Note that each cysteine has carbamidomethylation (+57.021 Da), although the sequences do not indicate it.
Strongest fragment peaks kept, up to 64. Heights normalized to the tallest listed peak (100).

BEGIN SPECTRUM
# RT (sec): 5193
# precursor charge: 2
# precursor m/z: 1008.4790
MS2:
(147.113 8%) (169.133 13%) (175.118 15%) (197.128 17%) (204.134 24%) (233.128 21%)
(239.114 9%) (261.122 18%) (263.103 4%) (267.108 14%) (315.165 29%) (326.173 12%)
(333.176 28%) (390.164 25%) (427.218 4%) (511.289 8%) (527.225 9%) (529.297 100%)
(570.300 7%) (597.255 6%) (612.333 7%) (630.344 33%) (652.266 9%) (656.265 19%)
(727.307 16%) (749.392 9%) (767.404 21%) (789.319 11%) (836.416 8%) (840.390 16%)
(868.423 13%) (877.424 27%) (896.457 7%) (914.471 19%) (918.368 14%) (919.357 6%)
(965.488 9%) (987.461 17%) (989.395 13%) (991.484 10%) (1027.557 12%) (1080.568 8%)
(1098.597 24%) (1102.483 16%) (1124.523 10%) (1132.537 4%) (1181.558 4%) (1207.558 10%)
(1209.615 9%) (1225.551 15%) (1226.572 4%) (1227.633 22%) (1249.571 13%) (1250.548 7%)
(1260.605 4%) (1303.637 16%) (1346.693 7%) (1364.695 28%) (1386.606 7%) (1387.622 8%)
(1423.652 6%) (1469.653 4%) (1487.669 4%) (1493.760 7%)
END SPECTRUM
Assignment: FDPYEHEALFHTPVEGK, high, 99%
PTMs: none
Elemental formula: C94H130N22O28
Calculated monoisotopic mass: 2014.9425 Da
Species: Homo sapiens
Measured neutral mass: 2014.943 Da
Residues the ladder does not order: F1-D2, P3-E5, P13-V14
Interpreted peaks: 147.11 is y1 | 204.13 is y2 | 333.18 is y3 | 529.30 is y5 | 630.34 is y6 | 767.40 is y7 | 914.47 is y8 | 1027.56 is y9 | 1098.60 is y10 | 1227.63 is y11 | 1364.70 is y12 | 877.42 is y15^2 | 263.10 is b2 | 652.27 is b5 | 789.32 is b6 | 918.37 is b7 | 989.40 is b8 | 1102.48 is b9 | 1386.61 is b11 | 1487.67 is b12 | 315.17 is y3-H2O | 511.29 is y5-H2O | 612.33 is y6-H2O | 749.39 is y7-H2O | 896.46 is y8-H2O | 1209.62 is y11-H2O | 1346.69 is y12-H2O | 868.42 is y15-H2O^2 | 1469.65 is b12-H2O | 169.13 is PV-CO internal | 197.13 is PV internal | 233.13 is PY-CO internal | 239.11 is HT internal | 261.12 is PY internal | 267.11 is EH internal | 326.17 is PVE internal | 390.16 is PYE internal | 427.22 is TPVE internal | 527.23 is PYEH internal | 656.27 is PYEHE internal | 727.31 is PYEHEA internal | 1387.62 is b11 isotope

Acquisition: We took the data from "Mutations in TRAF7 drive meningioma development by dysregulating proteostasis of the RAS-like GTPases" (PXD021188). Organism(s): Homo sapiens. Experimental condition: material: primary meningeal cells; extract: tryptic digest, total proteome. Proteins were cut into peptides with trypsin. Mass spectrometer: Q Exactive HF.